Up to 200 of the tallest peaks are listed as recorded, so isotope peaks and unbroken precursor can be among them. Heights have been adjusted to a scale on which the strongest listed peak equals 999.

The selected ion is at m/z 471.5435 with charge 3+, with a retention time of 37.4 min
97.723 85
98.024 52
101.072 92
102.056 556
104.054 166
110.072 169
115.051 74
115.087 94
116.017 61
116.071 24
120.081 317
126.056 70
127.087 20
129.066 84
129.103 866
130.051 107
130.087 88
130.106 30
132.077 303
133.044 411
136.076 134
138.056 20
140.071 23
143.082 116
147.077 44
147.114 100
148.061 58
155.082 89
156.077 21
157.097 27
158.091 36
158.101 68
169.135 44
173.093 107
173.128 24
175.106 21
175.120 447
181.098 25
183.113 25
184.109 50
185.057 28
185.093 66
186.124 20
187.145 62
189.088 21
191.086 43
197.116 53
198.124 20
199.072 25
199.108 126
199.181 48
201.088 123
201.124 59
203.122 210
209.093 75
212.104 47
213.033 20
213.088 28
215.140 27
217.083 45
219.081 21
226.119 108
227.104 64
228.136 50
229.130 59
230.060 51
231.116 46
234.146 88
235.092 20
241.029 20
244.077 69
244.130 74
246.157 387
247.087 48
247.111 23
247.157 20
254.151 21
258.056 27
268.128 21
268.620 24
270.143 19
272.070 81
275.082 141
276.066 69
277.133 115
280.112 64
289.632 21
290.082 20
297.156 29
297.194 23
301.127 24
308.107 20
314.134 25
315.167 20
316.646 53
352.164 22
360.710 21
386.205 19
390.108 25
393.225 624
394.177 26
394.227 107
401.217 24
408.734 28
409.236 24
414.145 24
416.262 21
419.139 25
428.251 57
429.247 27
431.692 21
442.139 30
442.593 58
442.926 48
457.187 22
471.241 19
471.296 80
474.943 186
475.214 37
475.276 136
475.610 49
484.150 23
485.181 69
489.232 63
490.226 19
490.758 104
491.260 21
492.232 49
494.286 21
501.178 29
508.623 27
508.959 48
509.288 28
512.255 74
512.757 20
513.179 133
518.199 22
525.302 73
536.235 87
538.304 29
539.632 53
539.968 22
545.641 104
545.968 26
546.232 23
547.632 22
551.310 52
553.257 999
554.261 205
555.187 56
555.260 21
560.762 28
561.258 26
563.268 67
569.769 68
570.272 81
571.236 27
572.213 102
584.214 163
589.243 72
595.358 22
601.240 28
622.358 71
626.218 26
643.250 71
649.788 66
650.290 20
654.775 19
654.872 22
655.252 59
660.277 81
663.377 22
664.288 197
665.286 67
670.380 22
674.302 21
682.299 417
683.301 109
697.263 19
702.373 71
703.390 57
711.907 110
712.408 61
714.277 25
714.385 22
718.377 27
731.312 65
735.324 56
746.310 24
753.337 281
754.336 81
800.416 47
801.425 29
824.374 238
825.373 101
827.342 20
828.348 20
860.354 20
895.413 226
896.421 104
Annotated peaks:
mz,ion
175.120,y1
246.157,y2
393.225,y3
197.116,y3++
553.257,y4
277.133,y4++
682.299,y5
753.337,y6
824.374,y7
895.413,y8
512.255,y9++
569.769,y10++
649.788,y11++
275.082,b2
390.108,b3
518.199,b4
589.243,b5
660.277,b6
731.312,b7
860.354,b8
158.091,y1-NH3
229.130,y2-NH3
536.235,y4-NH3
268.620,y4-NH3++
664.288,y5-H2O
735.324,y6-H2O
560.762,y10-H2O++
258.056,b2-NH3
501.178,b4-NH3
571.236,b5-H2O
572.213,b5-NH3
643.250,b6-NH3
247.087,a2
115.087,internal-AA-CO
143.082,internal-AA
173.093,internal-AE-CO
201.088,internal-AE
244.130,internal-DK
272.070,internal-EC(+57.02)-H2O
276.066,internal-C(+57.02)D
280.112,internal-C(+57.02)F-CO
290.082,internal-EC(+57.02)
308.107,internal-C(+57.02)F
315.167,internal-DKA
386.205,internal-DKAA
102.056,imm. E
120.081,imm. F
133.044,imm. C(cam)
394.227,y3 13C
512.757,y9++ 13C
554.261,y4 13C
555.260,y4 13C2
570.272,y10++ 13C
650.290,y11++ 13C
665.286,y5-H2O 13C
683.301,y5 13C
754.336,y6 13C
825.373,y7 13C
896.421,y8 13C
Suggested sequence: NC(+57.02)DKAAAEC(+57.02)FAR
Confidence: 99%
Modifications: carbamidomethylation on C2 and carbamidomethylation on C9; Formula: C56H89N19O20S2; Intensity explained: 51%; Cleavages seen: 11 of 11; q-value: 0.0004; Measured neutral mass: 1411.609 Da; Specificity: one end was not made by the enzyme; Order taken from the database: none

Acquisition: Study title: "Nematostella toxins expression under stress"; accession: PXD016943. Sample source (organism): Nematostella vectensis. Recorded for this sample: material: whole polyps (3 females pooled); strain: North Carolina population; treatment: control (20 °C, normal conditions). Peptides were produced with trypsin as the protease. Spectra from Q Exactive, fragmentation method HCD.